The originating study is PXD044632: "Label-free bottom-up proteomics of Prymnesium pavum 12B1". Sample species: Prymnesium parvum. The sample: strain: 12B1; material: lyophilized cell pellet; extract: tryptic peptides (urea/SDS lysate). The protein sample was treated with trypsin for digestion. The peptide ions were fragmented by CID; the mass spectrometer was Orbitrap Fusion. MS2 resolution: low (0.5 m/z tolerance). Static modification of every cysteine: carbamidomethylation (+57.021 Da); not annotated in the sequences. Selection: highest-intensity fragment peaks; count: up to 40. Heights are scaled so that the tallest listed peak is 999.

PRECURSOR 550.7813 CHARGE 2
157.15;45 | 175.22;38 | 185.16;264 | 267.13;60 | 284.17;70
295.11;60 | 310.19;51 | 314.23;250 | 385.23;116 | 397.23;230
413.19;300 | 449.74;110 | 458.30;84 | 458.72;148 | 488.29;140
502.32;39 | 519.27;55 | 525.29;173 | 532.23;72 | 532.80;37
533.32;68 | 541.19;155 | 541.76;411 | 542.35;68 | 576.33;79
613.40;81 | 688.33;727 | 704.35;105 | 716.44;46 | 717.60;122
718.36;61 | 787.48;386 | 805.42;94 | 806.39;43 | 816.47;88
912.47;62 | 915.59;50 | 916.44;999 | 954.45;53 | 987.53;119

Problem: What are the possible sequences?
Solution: LAEVYQSYK
Match confidence: high
Other contenders: none

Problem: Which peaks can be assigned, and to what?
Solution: a2 = 157.15, b2 = 185.16, y2 = 310.19, b3 = 314.23, a4 or y6-18(2+) = 385.23, y3 = 397.23, b4 = 413.19, y7-18(2+) = 449.74, y7(2+) = 458.72, y4 = 525.29, p-18(2+) = 541.76, b5 = 576.33, y5 = 688.33, b6 = 704.35, y6 = 787.48, y7 = 916.44, b8 = 954.45, y8 = 987.53

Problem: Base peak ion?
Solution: The peak at m/z 916.44 is y7: the last 7 residues (EVYQSYK), charge 1+.

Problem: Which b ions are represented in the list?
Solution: b2, b3, b4, b5, b6 and b8.